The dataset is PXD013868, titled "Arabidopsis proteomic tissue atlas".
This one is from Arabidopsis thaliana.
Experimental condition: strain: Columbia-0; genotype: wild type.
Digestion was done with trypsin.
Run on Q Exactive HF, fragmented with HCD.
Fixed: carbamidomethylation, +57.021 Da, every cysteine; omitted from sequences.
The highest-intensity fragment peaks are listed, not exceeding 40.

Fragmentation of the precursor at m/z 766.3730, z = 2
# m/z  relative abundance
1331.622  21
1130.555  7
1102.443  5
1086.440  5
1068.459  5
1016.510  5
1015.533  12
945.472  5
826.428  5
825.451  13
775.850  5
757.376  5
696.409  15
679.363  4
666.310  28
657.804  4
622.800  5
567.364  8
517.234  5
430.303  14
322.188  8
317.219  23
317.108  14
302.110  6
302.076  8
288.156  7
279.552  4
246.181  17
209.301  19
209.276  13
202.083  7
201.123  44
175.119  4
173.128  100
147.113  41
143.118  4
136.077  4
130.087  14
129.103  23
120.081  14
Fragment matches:
| m/z | ion |
|---|---|
| 147.113 | y1+ +K |
| 246.181 | y2+ +V |
| 317.219 | y3+ +A |
| 430.303 | y4+ +L |
| 567.364 | y5+ +H |
| 696.409 | y6+ +E |
| 825.451 | y7+ +E |
| 1015.533 | y8+ +W(+3.99) |
| 1130.555 | y9+ +D |
| 622.800 | y10++ +N |
| 1331.622 | y11+ +S |
| 666.310 | y11++ |
| 201.123 | b2+ +SL |
| 288.156 | b3+ +S |
| 517.234 | b5+ +ND |
| 1102.443 | b9+ |
| 129.103 | y1-H2O+ |
| 130.087 | y1-NH3+ |
| 657.804 | y11-NH3++ |
| 173.128 | a2+ |
| 757.376 | prec-H2O++ |
| 202.083 | internal-SN |
| 317.108 | internal-SND |
| 322.188 | internal-HLA |
Assignment: SLSNDW(+3.99)EEHLAVK (high, 90%)
Modifications: oxidation to kynurenine on W6; Calculated monoisotopic mass: 1530.7314 Da; Error: +0.0 ppm; Explained intensity: 80%; Bond coverage: 11 of 12; Measured neutral mass: 1530.731 Da; Order taken from the database: S1-L2